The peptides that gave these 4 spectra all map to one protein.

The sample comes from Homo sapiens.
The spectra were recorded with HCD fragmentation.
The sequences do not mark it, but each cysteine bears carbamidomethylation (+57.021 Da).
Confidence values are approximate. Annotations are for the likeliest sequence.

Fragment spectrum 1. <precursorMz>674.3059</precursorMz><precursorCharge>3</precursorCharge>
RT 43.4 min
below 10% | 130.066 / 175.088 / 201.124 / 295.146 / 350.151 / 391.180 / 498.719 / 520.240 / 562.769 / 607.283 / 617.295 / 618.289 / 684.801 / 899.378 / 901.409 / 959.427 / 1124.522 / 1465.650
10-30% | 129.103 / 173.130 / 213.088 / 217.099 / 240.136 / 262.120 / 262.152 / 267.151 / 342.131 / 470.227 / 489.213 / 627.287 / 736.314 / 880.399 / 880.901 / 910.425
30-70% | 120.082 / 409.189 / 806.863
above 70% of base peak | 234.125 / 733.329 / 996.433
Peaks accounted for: y2 = 262.152, y4 = 520.240, y6 = 736.314, y7 = 899.378, y8 = 996.433, y8^2 = 498.719, y9 = 1124.522, y9^2 = 562.769, y10^2 = 627.287, y11^2 = 684.801, y12 = 1465.650, y12^2 = 733.329, y13^2 = 806.863, y14^2 = 880.399, b2 = 262.120, b3 = 409.189, y10-H2O^2 = 618.289, b3-H2O = 391.180, a2 = 234.125, internal PD = 213.088, internal FF-CO = 267.151, internal FF = 295.146, internal PDE = 342.131, internal PDEK = 470.227, imm. F = 120.082, y14^2+i = 880.901
Peptide: NFFFPDEKPYSEEESR (0.99)

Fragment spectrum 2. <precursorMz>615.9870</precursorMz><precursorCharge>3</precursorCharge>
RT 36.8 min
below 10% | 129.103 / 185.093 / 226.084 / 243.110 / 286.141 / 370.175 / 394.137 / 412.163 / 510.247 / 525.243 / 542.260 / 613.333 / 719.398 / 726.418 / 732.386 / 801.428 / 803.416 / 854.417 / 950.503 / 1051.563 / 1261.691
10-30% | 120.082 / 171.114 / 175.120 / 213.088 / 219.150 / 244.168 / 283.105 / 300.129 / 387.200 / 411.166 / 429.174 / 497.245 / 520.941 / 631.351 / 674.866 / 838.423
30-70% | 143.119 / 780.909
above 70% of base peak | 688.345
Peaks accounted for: y2 = 244.168, y6 = 613.333, y7 = 726.418, y9 = 950.503, y10 = 1051.563, y12 = 1261.691, y12^2 = 631.351, y13^2 = 674.866, y14^2 = 732.386, y15^2 = 780.909, y15^3 = 520.941, y16^2 = 838.423, b2 = 171.114, b3 = 286.141, y1-H2O = 129.103, a2 = 143.119, internal GQPS = 370.175
Peptide: GLDPDSPITSHLGQPSPK (0.99)

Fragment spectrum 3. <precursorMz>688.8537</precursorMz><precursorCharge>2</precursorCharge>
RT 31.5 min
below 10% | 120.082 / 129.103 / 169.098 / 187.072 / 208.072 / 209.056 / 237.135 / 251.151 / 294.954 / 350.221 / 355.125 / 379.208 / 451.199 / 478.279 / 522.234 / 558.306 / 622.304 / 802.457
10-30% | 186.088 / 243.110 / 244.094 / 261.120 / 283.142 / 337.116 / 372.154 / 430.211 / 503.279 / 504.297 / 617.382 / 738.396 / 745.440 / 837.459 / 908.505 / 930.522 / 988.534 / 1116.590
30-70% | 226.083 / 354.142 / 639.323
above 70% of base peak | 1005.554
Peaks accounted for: y3 = 261.120, y6 = 639.323, y7 = 738.396, y8 = 837.459, y9 = 908.505, y10 = 1005.554, y10^2 = 503.279, b2 = 244.094, b3 = 372.154, b9 = 988.534, b10 = 1116.590, y2-H2O = 186.088, y2-NH3 = 187.072, y3-H2O = 243.110, y6-NH3 = 622.304, b2-H2O = 226.083, b3-H2O = 354.142, b3-NH3 = 355.125, b4-H2O = 451.199, b5-H2O = 522.234, internal PA = 169.098, internal VH = 237.135, internal HL = 251.151, internal VHL = 350.221, internal HLQ = 379.208, internal VHLQ = 478.279, internal PAVVH = 504.297, internal PAVVHL = 617.382
Peptide: ENQPAVVHLQGQG (0.99)

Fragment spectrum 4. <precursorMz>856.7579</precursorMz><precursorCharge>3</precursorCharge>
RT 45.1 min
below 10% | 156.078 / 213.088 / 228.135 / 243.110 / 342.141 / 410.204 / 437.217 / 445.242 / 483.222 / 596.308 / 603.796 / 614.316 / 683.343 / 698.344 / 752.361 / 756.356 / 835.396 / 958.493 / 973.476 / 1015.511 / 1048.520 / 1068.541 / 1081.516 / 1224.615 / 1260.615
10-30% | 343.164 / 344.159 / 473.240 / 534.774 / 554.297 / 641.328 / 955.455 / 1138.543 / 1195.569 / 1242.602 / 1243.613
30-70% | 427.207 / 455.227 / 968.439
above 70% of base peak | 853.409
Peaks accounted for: y1 = 156.078, y2 = 243.110, y3 = 344.159, y5 = 554.297, y6 = 641.328, y7 = 756.356, y8 = 853.409, y8^2 = 427.207, y9 = 968.439, y10 = 1081.516, y11 = 1138.543, y12 = 1195.569, y14^2 = 698.344, y22^2 = 1048.520, b3 = 228.135, b6 = 473.240, b15 = 1260.615, y8-H2O = 835.396, b6-H2O = 455.227, b12-H2O = 955.455, b13-H2O = 1068.541, b15-H2O = 1242.602, a6 = 445.242, internal DP = 213.088, internal SGTP = 343.164, b15-H2O+i = 1243.613
Peptide: LGGSGTPGTSGTLSSLGGLDPDSPITSH (0.99)

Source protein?
Ectodysplasin-A (EDA, Q92838).

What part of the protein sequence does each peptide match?
LGGSGTPGTSGTLSSLGGLDPDSPITSH (78-105), GLDPDSPITSHLGQPSPK (95-112), NFFFPDEKPYSEEESR (137-152), ENQPAVVHLQGQG (245-257).

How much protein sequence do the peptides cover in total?
64 of 391 amino acid residues (16%).